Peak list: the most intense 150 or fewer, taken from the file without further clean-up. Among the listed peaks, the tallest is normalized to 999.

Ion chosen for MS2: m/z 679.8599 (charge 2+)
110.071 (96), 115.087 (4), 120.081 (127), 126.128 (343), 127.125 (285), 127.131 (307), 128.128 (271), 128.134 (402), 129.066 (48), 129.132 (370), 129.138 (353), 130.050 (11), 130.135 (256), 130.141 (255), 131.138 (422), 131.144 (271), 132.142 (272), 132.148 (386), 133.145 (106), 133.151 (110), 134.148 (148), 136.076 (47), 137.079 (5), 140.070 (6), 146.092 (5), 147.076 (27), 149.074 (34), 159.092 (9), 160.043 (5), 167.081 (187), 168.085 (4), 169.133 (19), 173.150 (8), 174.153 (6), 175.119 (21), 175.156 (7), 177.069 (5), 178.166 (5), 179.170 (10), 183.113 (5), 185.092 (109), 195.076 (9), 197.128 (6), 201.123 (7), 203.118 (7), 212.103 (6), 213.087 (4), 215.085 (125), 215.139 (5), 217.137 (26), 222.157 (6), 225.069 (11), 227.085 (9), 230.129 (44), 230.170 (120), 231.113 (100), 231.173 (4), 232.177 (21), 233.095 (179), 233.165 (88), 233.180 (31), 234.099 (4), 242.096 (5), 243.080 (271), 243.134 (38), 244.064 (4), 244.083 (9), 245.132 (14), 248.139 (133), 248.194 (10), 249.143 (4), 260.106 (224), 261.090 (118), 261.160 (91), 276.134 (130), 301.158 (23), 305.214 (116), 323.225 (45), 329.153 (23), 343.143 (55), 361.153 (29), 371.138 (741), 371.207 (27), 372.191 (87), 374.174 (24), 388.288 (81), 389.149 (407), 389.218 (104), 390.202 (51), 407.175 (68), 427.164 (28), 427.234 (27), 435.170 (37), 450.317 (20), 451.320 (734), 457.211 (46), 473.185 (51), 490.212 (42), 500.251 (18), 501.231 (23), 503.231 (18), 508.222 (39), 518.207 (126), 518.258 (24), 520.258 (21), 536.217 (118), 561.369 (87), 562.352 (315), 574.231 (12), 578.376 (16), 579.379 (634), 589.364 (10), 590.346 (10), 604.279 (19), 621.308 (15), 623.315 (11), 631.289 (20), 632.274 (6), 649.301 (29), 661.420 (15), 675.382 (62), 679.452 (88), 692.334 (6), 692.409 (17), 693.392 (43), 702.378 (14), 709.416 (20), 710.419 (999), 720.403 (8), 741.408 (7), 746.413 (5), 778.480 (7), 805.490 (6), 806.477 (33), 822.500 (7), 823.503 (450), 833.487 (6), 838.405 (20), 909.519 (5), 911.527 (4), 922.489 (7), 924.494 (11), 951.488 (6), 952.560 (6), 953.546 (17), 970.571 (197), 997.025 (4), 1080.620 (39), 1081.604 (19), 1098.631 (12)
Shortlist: {"EMQFLMQK[+304.2071]": "very high, 99%"}
Modifications: a TMTpro tag on K8 | Elemental formula: C54[13C]7H100N12[15N]2O16S2 | Calculated mass: 1357.7059 Da | Bonds covered: 6 of 7 | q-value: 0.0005 | Stretches of unproven order: E1-M2
Annotated peaks: 120.081 immonium F | 126.128 reporter | 127.125 reporter | 127.131 reporter | 128.128 reporter | 128.134 reporter | 129.132 reporter | 129.138 reporter | 130.135 reporter | 130.141 reporter | 131.138 reporter | 131.144 reporter | 132.142 reporter | 132.148 reporter | 133.145 reporter | 133.151 reporter | 134.148 reporter | 217.137 internal-LM-CO | 233.095 a2 | 233.165 internal-FL-CO | 234.099 a2 13C | 243.080 b2-H2O | 244.083 b2-H2O 13C | 245.132 internal-LM | 248.139 internal-QF-CO | 249.143 internal-QF-CO 13C | 260.106 internal-MQ | 261.090 b2 | 261.160 internal-FL | 276.134 internal-QF | 305.214 tag ion | 361.153 a3 | 371.138 b3-H2O | 389.149 b3 | 389.218 internal-QFL | 407.175 internal-MQF | 451.320 y1 | 508.222 a4 | 518.207 b4-H2O | 520.258 internal-MQFL | 536.217 b4 | 561.369 y2-H2O | 562.352 y2-NH3 | 579.379 y2 | 621.308 a5 | 631.289 b5-H2O | 632.274 b5-NH3 | 649.301 b5 | 692.409 y3-H2O | 693.392 y3-NH3 | 710.419 y3 | 805.490 y4-H2O | 806.477 y4-NH3 | 823.503 y4 | 953.546 y5-NH3 | 970.571 y5 | 1081.604 y6-NH3 | 1098.631 y6

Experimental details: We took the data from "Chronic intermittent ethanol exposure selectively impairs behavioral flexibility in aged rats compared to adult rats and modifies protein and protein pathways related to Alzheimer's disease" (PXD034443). Organism: Rattus norvegicus. Conditions of this sample: material: hippocampus; time: young adult (8 weeks old at start); tmt mix: ethanol gavage and water gavage rats; fraction: 1. Enzymatic digestion was performed using trypsin. Run on Q Exactive HF.